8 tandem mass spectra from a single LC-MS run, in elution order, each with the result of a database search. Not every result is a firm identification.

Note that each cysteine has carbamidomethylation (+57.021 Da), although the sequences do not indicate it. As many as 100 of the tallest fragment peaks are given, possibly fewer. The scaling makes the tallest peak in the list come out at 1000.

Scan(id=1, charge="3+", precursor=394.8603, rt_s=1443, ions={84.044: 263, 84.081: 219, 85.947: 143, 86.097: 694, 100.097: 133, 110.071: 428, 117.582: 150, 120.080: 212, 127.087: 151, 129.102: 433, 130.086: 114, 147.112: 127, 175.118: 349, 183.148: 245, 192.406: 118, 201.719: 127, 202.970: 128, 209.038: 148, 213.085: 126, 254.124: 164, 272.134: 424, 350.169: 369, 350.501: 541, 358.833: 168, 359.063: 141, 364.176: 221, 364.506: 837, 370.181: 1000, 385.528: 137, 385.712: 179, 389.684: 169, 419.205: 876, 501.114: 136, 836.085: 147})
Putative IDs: unknown

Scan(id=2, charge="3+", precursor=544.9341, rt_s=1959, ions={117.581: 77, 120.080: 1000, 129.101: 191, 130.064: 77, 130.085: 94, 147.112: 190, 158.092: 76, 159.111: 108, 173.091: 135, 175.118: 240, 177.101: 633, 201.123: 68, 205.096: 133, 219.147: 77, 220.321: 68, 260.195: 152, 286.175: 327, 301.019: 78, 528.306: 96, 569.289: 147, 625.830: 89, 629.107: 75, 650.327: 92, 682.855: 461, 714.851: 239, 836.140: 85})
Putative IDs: unidentified

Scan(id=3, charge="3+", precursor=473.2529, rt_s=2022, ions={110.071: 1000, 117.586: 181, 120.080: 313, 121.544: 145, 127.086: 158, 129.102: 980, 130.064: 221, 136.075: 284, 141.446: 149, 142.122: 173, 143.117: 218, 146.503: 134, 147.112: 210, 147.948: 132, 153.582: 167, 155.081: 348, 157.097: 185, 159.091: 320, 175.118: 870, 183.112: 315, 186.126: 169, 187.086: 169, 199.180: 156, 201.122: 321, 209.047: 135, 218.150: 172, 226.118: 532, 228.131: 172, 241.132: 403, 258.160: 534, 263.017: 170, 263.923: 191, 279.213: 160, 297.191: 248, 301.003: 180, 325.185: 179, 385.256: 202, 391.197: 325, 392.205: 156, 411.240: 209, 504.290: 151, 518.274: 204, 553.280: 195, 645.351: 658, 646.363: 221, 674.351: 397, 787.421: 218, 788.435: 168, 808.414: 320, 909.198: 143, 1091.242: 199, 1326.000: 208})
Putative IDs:
1) WVPGAVYPHHVR, probability 75%
Fragment matches: {"110.071": "H immonium", "136.075": "Y immonium", "159.091": "W immonium", "175.118": "y1", "226.118": "int. PGA", "228.131": "int. GAV", "258.160": "a2", "325.185": "int. VPGA", "391.197": "int. GAVY", "411.240": "y3", "518.274": "y9(2+)", "645.351": "y5", "808.414": "y6"}

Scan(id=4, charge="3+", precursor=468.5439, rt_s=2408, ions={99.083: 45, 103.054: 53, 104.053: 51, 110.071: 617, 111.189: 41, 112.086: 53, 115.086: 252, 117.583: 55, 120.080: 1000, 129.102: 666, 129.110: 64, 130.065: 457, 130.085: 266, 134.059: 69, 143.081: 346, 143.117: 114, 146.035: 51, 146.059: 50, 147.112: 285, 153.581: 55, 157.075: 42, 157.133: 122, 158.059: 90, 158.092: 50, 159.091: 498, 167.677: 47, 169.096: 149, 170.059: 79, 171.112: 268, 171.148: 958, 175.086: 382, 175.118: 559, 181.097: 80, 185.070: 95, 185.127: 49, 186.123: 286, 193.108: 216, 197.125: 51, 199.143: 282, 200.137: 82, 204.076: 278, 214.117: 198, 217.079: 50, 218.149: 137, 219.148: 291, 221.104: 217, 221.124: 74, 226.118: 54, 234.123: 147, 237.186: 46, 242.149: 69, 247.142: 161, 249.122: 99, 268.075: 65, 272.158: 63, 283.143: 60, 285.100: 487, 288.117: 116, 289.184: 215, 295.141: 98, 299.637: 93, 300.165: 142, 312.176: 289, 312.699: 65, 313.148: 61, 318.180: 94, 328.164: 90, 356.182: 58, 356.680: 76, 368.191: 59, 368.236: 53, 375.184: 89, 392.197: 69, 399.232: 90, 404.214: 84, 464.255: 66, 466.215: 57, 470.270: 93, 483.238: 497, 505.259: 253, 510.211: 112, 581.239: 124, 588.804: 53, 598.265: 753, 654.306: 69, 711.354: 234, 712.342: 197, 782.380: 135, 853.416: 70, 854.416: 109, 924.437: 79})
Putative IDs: none found

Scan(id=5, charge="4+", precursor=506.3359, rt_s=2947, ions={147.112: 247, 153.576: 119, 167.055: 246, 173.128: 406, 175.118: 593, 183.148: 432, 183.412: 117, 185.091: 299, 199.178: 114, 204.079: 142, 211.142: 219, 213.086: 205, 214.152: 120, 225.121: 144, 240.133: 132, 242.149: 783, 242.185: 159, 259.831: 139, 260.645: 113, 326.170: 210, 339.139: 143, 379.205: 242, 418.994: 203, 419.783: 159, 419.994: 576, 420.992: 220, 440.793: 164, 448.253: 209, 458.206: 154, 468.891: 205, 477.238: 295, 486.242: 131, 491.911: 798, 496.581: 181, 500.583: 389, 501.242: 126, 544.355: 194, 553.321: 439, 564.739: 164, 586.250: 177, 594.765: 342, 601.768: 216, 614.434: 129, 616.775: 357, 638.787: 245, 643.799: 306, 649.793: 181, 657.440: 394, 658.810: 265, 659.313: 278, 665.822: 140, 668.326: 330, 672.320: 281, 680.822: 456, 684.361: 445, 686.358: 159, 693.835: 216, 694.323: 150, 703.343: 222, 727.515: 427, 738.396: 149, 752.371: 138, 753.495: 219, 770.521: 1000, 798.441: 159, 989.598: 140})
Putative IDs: no peptide assigned

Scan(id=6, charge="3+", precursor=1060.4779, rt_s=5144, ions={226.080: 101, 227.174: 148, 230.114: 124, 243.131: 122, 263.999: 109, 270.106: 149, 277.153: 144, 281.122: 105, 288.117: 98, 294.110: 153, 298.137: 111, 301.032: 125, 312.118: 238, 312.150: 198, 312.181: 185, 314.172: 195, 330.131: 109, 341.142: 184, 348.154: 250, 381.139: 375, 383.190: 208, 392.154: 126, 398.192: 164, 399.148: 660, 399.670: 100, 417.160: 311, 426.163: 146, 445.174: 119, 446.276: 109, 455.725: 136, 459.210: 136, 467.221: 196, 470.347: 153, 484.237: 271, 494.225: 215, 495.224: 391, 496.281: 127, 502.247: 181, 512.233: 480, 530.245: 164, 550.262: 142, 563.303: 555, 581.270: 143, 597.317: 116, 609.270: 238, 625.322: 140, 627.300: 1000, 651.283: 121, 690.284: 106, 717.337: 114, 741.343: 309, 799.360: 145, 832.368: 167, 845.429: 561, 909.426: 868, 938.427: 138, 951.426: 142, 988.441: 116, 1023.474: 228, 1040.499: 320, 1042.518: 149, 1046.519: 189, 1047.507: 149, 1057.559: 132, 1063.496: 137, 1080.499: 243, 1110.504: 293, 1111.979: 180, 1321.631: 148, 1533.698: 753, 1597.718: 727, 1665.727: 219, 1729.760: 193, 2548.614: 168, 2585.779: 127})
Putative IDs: not identified

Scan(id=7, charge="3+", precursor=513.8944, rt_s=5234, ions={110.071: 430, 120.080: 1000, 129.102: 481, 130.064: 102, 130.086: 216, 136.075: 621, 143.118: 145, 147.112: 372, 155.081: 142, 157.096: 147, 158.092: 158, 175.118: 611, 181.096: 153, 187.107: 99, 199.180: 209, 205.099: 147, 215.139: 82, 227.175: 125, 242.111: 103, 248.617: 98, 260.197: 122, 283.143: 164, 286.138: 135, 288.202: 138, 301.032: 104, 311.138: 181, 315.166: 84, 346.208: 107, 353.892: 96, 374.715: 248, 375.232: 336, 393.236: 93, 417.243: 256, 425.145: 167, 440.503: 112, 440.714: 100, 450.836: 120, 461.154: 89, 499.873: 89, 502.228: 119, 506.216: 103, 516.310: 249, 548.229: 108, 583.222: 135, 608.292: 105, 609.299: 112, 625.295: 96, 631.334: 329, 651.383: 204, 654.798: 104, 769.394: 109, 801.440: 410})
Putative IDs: no reliable match

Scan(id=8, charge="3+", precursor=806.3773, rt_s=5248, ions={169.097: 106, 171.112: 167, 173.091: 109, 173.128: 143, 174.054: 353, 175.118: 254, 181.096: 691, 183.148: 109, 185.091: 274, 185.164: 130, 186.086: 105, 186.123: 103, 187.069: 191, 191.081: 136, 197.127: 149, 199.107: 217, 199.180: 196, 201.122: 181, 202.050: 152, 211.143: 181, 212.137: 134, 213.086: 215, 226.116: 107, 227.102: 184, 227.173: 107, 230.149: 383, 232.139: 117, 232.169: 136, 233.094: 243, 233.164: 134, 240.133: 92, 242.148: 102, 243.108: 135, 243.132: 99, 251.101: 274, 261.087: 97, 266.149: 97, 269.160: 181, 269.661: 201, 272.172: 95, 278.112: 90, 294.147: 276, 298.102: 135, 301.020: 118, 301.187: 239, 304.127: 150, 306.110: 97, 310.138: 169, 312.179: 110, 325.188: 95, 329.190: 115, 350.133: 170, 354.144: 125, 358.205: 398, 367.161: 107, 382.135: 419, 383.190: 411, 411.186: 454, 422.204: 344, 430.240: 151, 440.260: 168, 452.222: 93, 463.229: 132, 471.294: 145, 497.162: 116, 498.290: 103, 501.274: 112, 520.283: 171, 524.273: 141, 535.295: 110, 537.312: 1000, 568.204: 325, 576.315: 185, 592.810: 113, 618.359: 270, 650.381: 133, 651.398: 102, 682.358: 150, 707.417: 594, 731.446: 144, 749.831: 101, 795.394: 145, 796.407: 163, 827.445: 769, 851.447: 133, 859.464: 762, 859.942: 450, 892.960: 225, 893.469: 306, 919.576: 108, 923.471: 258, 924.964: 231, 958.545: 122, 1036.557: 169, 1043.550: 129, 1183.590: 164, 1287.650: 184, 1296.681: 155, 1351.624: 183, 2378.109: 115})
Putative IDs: no confident match

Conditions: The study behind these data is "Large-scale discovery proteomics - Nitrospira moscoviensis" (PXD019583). The sample was prepared from Nitrospira moscoviensis. The sample: run type: fraction series; strain: M-1; genome: NZ_CP011801.1; material: cells; medium: NOB mineral salts medium with nitrite; setting: membrane bioreactor, steady state; extract: soluble protein fraction, high pH reversed-phase fractionated; fraction: high pH fraction 6. The digest was prepared with trypsin. MS/MS acquired on Q Exactive.